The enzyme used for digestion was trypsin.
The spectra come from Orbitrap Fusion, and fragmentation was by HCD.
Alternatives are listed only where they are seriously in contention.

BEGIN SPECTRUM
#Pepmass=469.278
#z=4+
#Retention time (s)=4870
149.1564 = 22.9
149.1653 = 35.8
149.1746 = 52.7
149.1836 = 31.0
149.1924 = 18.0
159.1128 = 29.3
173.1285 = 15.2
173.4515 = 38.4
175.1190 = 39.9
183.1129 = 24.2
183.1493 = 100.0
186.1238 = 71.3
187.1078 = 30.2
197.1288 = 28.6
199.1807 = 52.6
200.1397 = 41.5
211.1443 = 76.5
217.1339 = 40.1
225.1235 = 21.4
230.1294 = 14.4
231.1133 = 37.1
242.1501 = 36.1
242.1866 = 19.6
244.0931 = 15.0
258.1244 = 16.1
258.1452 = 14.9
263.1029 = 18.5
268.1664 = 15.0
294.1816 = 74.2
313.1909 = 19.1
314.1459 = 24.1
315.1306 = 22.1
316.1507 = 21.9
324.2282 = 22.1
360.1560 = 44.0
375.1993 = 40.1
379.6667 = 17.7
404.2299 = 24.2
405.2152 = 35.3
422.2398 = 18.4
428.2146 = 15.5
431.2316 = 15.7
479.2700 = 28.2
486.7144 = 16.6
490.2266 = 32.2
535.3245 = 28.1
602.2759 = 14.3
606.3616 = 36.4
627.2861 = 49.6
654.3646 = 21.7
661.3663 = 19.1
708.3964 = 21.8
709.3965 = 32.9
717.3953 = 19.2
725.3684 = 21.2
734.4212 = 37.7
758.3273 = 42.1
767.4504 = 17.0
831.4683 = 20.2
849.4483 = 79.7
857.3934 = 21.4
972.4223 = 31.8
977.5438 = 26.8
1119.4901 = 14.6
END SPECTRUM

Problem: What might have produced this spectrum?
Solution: IQFGKPIIKN[Deamidated]QALQFK [confident]

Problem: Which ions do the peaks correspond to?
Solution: b2-NH3 = 225.1235 | b2 = 242.1501 | y4 2+ = 268.1664 | y2 = 294.1816 | internal N[Deamidated]QA = 315.1306 | internal PII = 324.2282 | y3-H2O = 404.2299 | y3-NH3 = 405.2152 | y3 = 422.2398 | internal N[Deamidated]QAL = 428.2146 | y4 = 535.3245 | y5 = 606.3616 | b6-NH3 = 654.3646 | y6-NH3 = 717.3953 | y6 = 734.4212 | b7-NH3 = 767.4504 | y7 = 849.4483 | y8 = 977.5438

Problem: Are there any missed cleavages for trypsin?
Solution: Missed cleavages: 1; C-terminal to K9.

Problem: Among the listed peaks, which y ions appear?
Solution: y2, y3, y4, y5, y6, y7 and y8.

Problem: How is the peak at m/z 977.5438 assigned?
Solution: For m/z 977.5438, the assignment is y8: the last 8 residues (KNQALQFK), charge 1+.

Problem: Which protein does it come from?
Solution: Acyl-CoA dehydrogenase, C-terminal domain protein (acdA, D5REL3), residues 267 to 282.